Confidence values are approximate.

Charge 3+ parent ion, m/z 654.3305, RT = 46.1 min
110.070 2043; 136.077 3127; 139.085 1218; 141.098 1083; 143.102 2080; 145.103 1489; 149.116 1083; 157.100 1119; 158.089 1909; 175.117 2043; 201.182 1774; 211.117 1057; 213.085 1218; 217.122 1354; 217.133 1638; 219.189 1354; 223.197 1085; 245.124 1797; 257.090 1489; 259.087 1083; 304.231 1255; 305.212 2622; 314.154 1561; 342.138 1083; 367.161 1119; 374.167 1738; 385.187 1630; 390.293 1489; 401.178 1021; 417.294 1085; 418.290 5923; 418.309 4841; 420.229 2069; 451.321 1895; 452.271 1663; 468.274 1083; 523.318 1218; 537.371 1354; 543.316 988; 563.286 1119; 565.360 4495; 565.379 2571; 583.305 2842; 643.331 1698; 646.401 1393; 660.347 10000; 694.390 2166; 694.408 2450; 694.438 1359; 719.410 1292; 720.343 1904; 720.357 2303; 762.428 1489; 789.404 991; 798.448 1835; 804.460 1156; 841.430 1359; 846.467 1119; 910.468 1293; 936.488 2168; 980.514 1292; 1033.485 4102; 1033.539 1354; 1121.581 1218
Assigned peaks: 660.347 (y5), 418.290 (b1), 565.360 (b2), 1033.485 (y8), 305.212 (whole tag), 694.408 (b3), 175.117 (y1), 158.089 (y1-NH3), 374.167 (internal PFE), 390.293 (a1), 841.430 (b4), 537.371 (a2), 910.468 (b5-H2O), 563.286 (y4)
First choice: (+304.21)-LFEM(+15.99)SPFEPWTTR - very high, 99%
Modified residues: an iTRAQ 8-plex tag on the N-terminus and oxidation on M4
Explained intensity: 34%
Species: Felis catus
Order not shown by the fragments: P6-E8, W10-T12

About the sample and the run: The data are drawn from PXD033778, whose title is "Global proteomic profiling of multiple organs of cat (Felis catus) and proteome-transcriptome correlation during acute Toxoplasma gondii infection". Source organism: Felis catus. Tissue lysed in urea/thiourea, trypsin digestion, 8-plex iTRAQ labelling, SCX into 20 fractions, nanoLC on C18, TripleTOF 5600 data-dependent acquisition. Experimental condition: time: 7 days post-infection. Proteolysis: trypsin. Acquired on TripleTOF 5600.